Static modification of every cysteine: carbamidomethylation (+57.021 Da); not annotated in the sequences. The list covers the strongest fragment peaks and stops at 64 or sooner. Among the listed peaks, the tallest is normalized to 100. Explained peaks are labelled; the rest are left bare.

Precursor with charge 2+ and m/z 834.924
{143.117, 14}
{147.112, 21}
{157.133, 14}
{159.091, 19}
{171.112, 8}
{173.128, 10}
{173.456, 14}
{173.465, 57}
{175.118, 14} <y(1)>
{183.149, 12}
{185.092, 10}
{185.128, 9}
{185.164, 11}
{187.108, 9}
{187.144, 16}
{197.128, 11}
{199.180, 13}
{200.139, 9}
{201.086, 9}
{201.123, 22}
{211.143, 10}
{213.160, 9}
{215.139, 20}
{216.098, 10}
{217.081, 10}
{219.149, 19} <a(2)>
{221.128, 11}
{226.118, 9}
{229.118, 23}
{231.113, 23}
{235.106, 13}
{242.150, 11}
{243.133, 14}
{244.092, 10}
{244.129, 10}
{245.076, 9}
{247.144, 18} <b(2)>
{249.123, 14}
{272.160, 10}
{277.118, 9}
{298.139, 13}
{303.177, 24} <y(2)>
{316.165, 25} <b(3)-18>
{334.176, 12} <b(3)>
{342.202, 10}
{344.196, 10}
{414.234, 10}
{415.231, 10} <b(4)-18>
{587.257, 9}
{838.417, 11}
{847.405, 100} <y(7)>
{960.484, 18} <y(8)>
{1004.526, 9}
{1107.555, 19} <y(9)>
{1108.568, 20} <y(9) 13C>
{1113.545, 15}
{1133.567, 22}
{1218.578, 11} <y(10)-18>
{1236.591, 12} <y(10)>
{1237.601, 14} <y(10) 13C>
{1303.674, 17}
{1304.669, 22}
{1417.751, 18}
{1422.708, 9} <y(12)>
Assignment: VFSVEFLPGQFDQR (99%)
Elemental formula: C78H113N19O22
Calculated monoisotopic mass: 1667.8308 Da
Share of listed intensity explained: 32%
Cleavages seen: 8 of 13
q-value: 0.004
Order taken from the database: V1-F2, P8-D12

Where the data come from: Proteins were subjected to digestion with trypsin. Mass spectrometer: Orbitrap Fusion. Fragmentation method: HCD.